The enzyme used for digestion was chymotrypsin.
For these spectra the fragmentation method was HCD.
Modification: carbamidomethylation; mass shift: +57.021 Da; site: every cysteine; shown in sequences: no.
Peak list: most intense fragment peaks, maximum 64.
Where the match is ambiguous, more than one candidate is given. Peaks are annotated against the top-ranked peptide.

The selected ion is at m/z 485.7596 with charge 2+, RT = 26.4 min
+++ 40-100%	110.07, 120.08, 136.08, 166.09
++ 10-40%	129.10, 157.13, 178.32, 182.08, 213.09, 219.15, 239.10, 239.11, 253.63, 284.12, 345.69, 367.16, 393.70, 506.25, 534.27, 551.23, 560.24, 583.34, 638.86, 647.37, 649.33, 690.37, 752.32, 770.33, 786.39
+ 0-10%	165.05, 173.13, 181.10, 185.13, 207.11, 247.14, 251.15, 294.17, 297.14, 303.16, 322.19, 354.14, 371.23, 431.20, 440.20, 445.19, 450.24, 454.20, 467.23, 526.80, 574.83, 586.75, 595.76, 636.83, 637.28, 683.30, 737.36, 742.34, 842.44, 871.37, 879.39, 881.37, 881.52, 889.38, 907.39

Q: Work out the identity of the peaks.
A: 110.07 is imm H | 136.08 is imm Y | 157.13 is a_2 | 182.08 is y_1 | 185.13 is b_2 | 322.19 is b_3 | 345.69 is b_6++ | 393.70 is y_6++ | 450.24 is y_7++ | 506.25 is internal-HRPD | 649.33 is y_5 | 690.37 is b_6 | 786.39 is y_6

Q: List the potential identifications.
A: ALHRPDVY
Certainty: almost certain, 99%

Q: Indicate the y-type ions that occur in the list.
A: y1, y5, y6 and y7.

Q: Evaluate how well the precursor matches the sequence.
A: The error is +1.5 ppm relative to the theoretical m/z of 485.7589.

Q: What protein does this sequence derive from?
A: Immunoglobulin heavy constant mu (IGHM, P01871), residues 325 to 332; it is shared, with other genes numbering 1.

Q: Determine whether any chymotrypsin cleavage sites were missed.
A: It contains 1, located after L2.